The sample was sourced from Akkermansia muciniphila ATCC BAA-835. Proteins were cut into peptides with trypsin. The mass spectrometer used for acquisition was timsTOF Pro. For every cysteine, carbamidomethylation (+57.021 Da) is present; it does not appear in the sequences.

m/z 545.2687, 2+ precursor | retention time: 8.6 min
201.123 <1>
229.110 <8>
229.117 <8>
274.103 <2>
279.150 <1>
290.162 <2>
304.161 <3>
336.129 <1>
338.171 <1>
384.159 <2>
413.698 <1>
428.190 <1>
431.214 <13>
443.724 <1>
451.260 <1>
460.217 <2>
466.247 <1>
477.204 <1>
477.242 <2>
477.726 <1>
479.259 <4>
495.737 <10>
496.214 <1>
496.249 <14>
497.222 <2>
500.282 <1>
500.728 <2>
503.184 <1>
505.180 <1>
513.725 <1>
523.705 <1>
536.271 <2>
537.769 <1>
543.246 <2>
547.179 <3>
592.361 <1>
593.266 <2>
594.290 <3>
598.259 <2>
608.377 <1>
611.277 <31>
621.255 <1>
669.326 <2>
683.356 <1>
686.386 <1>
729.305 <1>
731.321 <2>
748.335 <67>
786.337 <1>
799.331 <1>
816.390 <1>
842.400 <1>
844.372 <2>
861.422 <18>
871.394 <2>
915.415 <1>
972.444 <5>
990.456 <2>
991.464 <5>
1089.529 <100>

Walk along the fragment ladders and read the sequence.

With a charge of 2+, the precursor at m/z 545.2687 amounts to 1088.523 Da as a neutral molecule.

Here is the y series, read from the C-terminus and starting from water plus a proton (19.018):
y? 496.249: +477.231 = residues left unassigned
y? 611.277: +115.028 = D
y? 748.335: +137.058 = H
y? 861.422: +113.087 = L/I
y? 990.456: +129.034 = E
End of the y ladder to MH+: 99.07 = V

In the b series, reading runs from the N-terminus and begins at a proton (1.007):
b2 229.117: +228.110 = maybe D + L/I, or E + V, or M + P; order not shown
b4 479.259: +250.142 = maybe H + L/I; order not shown
b5 594.290: +115.031 = D
b7 844.372: +250.082 = maybe S + Y; order not shown
b8 915.415: +71.043 = A
The whole peptide (MH+ - H2O) lies 156.10 above the last b ion, matching R

Combined: VELHD[gap 250.082]AR. These steps give only the mass of each gap. Any L could be I.

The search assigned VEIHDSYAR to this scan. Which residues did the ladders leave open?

250.082 Da is SY, whose residues add up to 250.095.
The peptide's calculated mass is 1088.525 Da.

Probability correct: 99%
What each peak is: 1089.529 is precursor | 748.335 is y6 | 611.277 is y5 | 861.422 is y7 | 496.249 is y4 | 431.214 is y7^2+ | 495.737 is y8^2+ | 229.117 is b2 | 972.444 is y8-18 | 479.259 is b4 | 594.290 is b5 | 536.271 is precursor-18^2+ | 844.372 is b7 | 990.456 is y8 | 731.321 is y6-17 | 593.266 is y5-18 | 201.123 is a2 | 915.415 is b8 | 816.390 is a7 | 503.184 is int HDSY